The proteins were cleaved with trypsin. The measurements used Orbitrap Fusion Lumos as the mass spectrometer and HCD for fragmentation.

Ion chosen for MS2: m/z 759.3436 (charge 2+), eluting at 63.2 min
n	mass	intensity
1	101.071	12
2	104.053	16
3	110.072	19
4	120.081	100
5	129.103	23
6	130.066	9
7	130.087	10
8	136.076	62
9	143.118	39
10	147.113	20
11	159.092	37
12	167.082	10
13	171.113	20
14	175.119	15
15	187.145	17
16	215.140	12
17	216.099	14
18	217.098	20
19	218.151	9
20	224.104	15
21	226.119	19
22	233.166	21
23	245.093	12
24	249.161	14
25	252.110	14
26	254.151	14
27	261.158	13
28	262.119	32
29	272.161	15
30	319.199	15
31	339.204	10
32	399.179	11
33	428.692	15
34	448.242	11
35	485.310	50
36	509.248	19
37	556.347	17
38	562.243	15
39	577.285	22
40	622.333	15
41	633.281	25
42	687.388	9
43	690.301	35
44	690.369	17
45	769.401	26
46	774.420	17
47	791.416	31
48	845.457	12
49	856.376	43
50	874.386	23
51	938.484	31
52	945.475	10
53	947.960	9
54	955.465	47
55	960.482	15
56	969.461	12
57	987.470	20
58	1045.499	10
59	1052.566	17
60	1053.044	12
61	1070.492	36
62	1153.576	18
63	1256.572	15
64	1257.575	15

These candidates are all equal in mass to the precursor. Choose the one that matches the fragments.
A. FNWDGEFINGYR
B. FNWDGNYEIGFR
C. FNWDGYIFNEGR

The peptide is FNWDGEFINGYR (A). Count of matched b and y ions: 8 for A, 5 for B and 5 for C.

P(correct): 0.99
Fragment annotation: {"120.081": "imm F", "136.076": "imm Y", "159.092": "imm W", "175.119": "y1", "245.093": "b2-17", "262.119": "b2", "509.248": "y4", "622.333": "y5", "769.401": "y6", "955.465": "y8", "1070.492": "y9", "1256.572": "y10", "1257.575": "y10 13C"}